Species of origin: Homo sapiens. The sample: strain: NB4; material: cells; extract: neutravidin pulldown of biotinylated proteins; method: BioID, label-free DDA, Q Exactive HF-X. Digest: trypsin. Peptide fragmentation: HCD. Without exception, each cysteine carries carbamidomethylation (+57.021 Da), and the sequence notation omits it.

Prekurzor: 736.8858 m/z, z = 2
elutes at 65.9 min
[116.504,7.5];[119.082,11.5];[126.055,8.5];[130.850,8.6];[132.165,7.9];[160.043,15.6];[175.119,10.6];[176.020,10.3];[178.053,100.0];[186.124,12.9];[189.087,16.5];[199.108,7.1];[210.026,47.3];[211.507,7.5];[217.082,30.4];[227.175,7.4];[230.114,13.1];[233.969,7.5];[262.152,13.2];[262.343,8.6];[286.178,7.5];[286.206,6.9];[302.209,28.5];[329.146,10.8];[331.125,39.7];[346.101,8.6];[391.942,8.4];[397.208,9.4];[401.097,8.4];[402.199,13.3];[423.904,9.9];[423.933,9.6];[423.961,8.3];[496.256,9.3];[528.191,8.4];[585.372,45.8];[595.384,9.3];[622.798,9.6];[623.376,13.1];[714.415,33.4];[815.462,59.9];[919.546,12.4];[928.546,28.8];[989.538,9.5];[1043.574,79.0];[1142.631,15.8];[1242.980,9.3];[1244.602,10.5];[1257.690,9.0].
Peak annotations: 175.119 is y1; 262.152 is y2; 585.372 is y5; 714.415 is y6; 815.462 is y7; 928.546 is y8; 1043.574 is y9; 217.082 is b2; 331.125 is b3; 528.191 is b5-NH3; 189.087 is a2; 227.175 is internal-II; 329.146 is internal-NVD
Possible peptides:
1. SENVDLTEPIISR (99%)
Bonds covered: 9 of 12
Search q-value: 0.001
Protein match: DNA replication licensing factor MCM2 (MCM2, P49736)
Location: 644-656
Organism: Homo sapiens
Precursor neutral mass: 1471.757 Da
Stretches of unproven order: S1-E2, P9-I11